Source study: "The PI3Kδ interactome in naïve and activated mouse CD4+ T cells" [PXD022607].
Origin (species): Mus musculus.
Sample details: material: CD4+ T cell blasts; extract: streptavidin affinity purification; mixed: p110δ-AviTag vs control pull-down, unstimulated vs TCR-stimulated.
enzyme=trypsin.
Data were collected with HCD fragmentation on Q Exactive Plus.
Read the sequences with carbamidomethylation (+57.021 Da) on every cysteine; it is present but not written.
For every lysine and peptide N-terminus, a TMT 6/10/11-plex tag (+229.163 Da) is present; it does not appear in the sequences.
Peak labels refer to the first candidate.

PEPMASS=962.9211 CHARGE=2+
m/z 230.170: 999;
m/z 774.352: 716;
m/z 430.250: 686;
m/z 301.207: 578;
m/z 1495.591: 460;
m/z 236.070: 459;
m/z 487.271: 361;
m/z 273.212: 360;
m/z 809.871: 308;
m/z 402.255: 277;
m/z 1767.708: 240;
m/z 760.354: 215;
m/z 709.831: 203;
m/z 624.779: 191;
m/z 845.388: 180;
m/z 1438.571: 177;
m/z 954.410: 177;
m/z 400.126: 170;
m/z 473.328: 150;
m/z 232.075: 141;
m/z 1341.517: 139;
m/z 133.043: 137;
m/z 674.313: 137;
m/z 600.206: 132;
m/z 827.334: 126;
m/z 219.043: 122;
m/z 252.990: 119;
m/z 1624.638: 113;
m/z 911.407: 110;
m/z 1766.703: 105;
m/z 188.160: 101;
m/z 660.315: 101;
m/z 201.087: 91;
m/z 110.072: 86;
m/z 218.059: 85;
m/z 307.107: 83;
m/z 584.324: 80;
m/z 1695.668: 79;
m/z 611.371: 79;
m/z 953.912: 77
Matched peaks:
133.043	Imm-C(cam)
218.059	y(2)-H2O
230.170	whole tag
232.075	AC internal
236.070	y(2)
273.212	a(1)
301.207	b(1)
307.107	y(3)
402.255	a(2)
430.250	b(2)
487.271	b(3)
584.324	b(4)
600.206	y(6)
827.334	y(8)
953.912	prec-H2O++
954.410	prec-NH3++
1341.517	y(12)
1438.571	y(13)
1495.591	y(14)
1624.638	y(15)
Top hit: AEGPPQCEQVAEAACG and a sodium ion in place of a proton (+21.982 Da), position not fixed by the fragments (0.90)
Protein: Tyrosine-protein kinase ZAP-70 (Zap70, P43404)
Location: 603-618
Taxon: Mus musculus
Precursor neutral mass: 1923.828 Da